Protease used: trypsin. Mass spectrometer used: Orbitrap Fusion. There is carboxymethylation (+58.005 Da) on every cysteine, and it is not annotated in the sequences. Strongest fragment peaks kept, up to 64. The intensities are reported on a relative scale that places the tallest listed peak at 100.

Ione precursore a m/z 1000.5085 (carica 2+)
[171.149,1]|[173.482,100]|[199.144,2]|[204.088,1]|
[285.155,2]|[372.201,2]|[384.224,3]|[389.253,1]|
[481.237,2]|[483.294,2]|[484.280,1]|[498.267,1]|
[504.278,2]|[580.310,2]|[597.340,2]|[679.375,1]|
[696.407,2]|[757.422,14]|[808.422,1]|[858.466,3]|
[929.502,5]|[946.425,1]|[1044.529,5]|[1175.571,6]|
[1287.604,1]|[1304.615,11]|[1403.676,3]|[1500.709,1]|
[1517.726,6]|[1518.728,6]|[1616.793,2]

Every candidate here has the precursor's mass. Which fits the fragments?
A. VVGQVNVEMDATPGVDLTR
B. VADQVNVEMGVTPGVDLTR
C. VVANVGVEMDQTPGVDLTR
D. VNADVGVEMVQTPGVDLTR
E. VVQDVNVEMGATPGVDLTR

A, that is, VVGQVNVEMDATPGVDLTR. Matched b and y fragment ions: 16 for A, 4 for B, 9 for C, 5 for D and 6 for E.

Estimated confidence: very strong
Fragment assignments: 389.253 y3 | 504.278 y4 | 757.422 y7 | 858.466 y8 | 929.502 y9 | 1044.529 y10 | 1175.571 y11 | 1304.615 y12 | 1403.676 y13 | 1517.726 y14 | 1616.793 y15 | 199.144 b2 | 384.224 b4 | 483.294 b5 | 597.340 b6 | 696.407 b7 | 1287.604 y12-NH3 | 1500.709 y14-NH3 | 580.310 b6-NH3 | 679.375 b7-NH3 | 808.422 b8-NH3 | 171.149 a2 | 285.155 internal VGQ | 1518.728 y14 isotope